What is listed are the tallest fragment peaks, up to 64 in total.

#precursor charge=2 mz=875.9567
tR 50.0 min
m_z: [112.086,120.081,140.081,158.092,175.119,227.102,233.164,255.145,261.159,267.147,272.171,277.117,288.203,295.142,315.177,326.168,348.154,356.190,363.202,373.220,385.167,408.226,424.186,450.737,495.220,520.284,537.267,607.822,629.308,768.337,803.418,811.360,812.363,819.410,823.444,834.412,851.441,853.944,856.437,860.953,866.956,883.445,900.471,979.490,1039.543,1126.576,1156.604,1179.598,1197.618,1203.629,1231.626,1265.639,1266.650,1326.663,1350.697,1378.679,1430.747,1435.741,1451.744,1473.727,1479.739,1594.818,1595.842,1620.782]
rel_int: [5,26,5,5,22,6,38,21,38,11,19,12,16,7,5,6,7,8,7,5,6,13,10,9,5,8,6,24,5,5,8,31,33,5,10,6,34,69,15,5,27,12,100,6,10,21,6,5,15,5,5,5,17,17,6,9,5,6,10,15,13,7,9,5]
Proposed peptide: IFFEASRPPWFTPR
Assignment confidence: very high, 99%
Modified residues: none | Molecular formula: C86H119N21O19 | Measured neutral mass: 1749.899 Da
Peak identities: immonium R-NH3 112.086, immonium F 120.081, y1-NH3 158.092, y1 175.119, a2 233.164, y2-NH3 255.145, b2 261.159, internal FF-CO 267.147, y2 272.171, internal FE 277.117, internal FF 295.142, internal ASR 315.177, internal FEA 348.154, y3-NH3 356.190, y3 373.220, b3 408.226, internal FFE 424.186, y7++ 450.737, internal FFEA 495.220, y4 520.284, b4 537.267, y10++ 607.822, internal PPWFT 629.308, y6 803.418, y13++ 819.410, a7 823.444, b7-NH3 834.412, b7 851.441, precursor-H2O++ 866.956, y7-NH3 883.445, y7 900.471, y8-NH3 1039.543, y9-NH3 1126.576, y10-NH3 1197.618, a10 1203.629, b10 1231.626, y11-NH3 1326.663, a11 1350.697, b11 1378.679, a12 1451.744, y12-NH3 1473.727, b12 1479.739, y13-NH3 1620.782

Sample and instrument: The sample: run type: standard. Fragmentation = HCD. The peptides are synthetic standards.